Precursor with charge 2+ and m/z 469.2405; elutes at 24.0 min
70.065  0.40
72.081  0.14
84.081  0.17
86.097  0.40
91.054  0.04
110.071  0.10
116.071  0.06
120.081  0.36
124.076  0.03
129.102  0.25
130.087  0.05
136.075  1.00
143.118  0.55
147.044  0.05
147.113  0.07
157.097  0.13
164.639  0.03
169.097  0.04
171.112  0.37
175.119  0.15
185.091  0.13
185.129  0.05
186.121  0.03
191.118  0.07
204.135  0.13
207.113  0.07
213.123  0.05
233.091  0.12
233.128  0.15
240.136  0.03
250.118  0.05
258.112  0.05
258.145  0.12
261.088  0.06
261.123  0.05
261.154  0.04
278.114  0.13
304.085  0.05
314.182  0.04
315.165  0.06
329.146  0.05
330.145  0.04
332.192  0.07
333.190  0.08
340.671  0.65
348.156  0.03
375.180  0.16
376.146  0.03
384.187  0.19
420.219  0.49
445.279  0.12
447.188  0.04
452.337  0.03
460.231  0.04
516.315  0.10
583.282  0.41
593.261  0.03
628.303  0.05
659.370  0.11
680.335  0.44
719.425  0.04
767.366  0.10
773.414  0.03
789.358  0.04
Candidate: GLSPYSSAR
Conf.: 0.99
PTMs: none
Elemental formula: C40H64N12O14
Intensity explained: 66%
Order not shown by the fragments: G1-L2, S7-A8
Marked peaks: 136.08 [immonium Y], 340.67 [y6^2+], 143.12 [a2], 420.22 [y4], 680.34 [y6], 583.28 [y5], 70.07 [immonium P], 86.10 [immonium L/I], 171.11 [b2], 384.19 [y7^2+], 375.18 [y7-H2O^2+], 233.13 [int(PY-CO)], 175.12 [y1], 185.09 [int(SP)], 157.10 [int(SP-CO)], 258.15 [b3], 767.37 [y7], 333.19 [y3], 261.12 [int(PY)], 330.15 [int(SPY-H2O)], 460.23 [precursor-H2O^2+], 348.16 [int(SPY)], 240.14 [b3-H2O]

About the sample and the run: Taxon: Maribacter sp. MAR_2009_72. Experimental condition: strain: MAR_2009_72 (DSM 29384); material: cells; medium: HaHa_100V with 0.3 g/L casamino acids; treatment: galactose; dose: 2 g/L; time: harvest at OD600 0.25. Digestion: trypsin. The mass spectrometer used was Q Exactive HF, with HCD as the fragmentation method.